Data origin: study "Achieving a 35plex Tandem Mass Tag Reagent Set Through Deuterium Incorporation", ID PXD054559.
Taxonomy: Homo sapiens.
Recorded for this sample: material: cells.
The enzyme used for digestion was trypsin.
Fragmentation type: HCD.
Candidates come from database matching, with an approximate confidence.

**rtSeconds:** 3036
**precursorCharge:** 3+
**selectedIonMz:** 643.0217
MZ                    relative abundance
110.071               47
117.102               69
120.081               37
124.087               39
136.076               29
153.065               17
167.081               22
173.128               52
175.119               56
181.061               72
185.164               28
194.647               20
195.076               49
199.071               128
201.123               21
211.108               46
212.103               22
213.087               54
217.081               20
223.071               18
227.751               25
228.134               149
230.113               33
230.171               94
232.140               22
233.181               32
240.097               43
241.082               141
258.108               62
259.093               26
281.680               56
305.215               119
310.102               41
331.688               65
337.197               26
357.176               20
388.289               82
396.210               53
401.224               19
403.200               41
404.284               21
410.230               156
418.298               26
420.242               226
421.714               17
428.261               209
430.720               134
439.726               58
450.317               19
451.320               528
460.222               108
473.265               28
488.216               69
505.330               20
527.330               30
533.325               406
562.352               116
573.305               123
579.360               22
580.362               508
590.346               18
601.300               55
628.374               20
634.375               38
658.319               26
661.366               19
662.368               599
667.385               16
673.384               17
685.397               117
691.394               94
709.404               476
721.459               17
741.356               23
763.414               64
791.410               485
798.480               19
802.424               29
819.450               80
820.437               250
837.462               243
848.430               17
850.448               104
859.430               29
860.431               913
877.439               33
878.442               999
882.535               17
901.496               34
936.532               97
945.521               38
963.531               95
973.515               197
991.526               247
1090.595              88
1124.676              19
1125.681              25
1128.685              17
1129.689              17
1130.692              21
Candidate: [TMTpro]-DLEESIVQEEK[TMTpro], 99%
Modified residues: a TMTpro tag on the N-terminus and a TMTpro tag on K11 | Calculated monoisotopic mass: 1926.0443 Da | Precursor mass error: -0.5 ppm | Cleavages seen: 10 of 10 | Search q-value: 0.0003 | Observed mass: 1926.043 Da | Residues the ladder does not order: none
Peak identities: y1 451.320, y2 580.362, y3 709.404, y4 837.462, y5 936.532, b1 420.242, b2 533.325, b3 662.368, b4 791.410, b5 878.442, b6 991.526, b7 1090.595, y2-H2O 562.352, y2-H2O 2+ 281.680, y3-H2O 691.394, y4-H2O 819.450, y4-NH3 820.437, y4-H2O 2+ 410.230, b5-H2O 860.431, b6-H2O 973.515, a2 505.330, a3 634.375, a4 763.414, a5 850.448, a6 963.531, internal SI-CO 173.128, internal ES-H2O 199.071, internal SI 201.123, internal ES 217.081, internal VQ 228.134, internal QE-CO 230.113, internal QE-H2O 240.097, internal EE-H2O 241.082, internal QE 258.108, internal EE 259.093, internal VQE 357.176, cleaved tag 305.215